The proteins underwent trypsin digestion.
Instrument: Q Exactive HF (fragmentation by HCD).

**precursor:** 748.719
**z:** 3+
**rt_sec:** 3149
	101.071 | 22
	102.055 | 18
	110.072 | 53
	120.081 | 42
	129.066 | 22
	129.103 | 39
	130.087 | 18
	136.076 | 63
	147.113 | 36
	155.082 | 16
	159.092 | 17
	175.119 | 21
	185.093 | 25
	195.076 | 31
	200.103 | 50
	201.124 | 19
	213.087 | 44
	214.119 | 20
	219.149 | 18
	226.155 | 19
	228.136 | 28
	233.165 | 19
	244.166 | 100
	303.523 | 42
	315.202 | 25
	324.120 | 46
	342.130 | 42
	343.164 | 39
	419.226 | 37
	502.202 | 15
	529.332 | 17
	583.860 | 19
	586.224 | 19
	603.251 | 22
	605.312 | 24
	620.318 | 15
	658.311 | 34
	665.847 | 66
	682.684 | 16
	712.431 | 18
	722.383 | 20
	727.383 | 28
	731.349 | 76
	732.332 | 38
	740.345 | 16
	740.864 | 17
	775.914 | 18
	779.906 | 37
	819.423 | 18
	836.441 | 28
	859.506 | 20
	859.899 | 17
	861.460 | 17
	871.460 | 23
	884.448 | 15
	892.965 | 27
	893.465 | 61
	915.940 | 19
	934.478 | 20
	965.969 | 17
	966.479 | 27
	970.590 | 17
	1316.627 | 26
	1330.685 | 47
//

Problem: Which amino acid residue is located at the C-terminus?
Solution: Lysine, i.e. K.

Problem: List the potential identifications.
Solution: {"GAALM(ox)FSHGFNVHFGQIVAPK": "99%"}

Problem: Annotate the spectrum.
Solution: y1 (147.11); y2 (244.17); y3 (315.20); y7 (712.43); y8 (859.51); y14²⁺ (775.91); y15²⁺ (819.42); y16²⁺ (892.97); y17²⁺ (966.48); b2 (129.07); b3 (200.10); b17²⁺ (915.94); y1-H2O (129.10); y1-NH3 (130.09); y2-H2O (226.16); y16-NH3²⁺ (884.45); y17-CH4SO²⁺ (934.48); a2 (101.07); precursor-CH4SO³⁺ (727.38); imm(H) (110.07); imm(F) (120.08)

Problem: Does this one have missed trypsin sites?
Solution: No missed sites.

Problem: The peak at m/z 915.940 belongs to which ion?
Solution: That peak, m/z 915.940, is b17²⁺: the first 17 residues (GAALMFSHGFNVHFGQI), charge 2+.

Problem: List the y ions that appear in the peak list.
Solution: y1, y2, y3, y7, y8, y14, y15, y16 and y17.

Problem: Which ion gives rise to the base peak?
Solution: m/z 244.166 is identified as y2, representing the last 2 residues (PK), charge 1+.